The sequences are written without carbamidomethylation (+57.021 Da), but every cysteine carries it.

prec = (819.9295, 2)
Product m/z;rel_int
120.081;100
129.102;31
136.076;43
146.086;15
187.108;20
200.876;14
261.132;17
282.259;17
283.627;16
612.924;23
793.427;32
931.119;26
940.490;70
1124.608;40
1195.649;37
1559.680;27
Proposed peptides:
- ADVSAAALFNFGTNLK, probability 90%
Mods: none
Monoisotopic mass: 1637.8413 Da
Taxon: Helicobacter pylori
Observed mass: 1637.844 Da
Ions assigned: immonium F at 120.081; y1-18 at 129.102; VS internal at 187.108; y7 at 793.427; y8 at 940.490; y10 at 1124.608; y11 at 1195.649

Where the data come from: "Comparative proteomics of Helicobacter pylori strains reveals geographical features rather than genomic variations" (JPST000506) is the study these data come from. Proteins were proteolysed with trypsin.